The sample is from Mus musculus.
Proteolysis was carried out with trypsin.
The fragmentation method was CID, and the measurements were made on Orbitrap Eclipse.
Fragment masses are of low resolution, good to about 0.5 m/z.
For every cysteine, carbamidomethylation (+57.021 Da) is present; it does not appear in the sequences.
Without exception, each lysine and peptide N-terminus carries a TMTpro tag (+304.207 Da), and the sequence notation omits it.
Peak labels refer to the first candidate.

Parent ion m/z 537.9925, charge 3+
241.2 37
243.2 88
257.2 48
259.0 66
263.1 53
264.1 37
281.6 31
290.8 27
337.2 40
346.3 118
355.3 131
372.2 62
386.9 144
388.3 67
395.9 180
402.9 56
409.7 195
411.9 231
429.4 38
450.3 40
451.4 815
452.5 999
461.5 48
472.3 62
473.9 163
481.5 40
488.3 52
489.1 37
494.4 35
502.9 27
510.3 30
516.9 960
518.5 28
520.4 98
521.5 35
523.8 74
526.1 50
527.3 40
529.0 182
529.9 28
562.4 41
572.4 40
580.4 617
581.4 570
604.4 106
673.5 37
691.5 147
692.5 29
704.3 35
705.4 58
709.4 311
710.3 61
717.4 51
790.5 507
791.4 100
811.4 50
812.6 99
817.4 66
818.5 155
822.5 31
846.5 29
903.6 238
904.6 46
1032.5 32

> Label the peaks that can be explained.
346.3: b3++ or y3-H2O++ | 355.3: y3++ | 386.9: b4-H2O++ | 395.9: b4++ | 411.9: y4++ | 451.4: y1 | 452.5: b5++ | 461.5: y5++ | 516.9: b6++ | 562.4: y2-H2O | 572.4: b7-H2O++ | 580.4: y2 | 604.4: b2 | 673.5: b3-H2O | 691.5: b3 | 709.4: y3 | 710.3: y3 13C | 790.5: b4 | 791.4: b4 13C | 822.5: y4 | 903.6: b5

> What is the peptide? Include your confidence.
WLSVLEEK (confidence 0.99)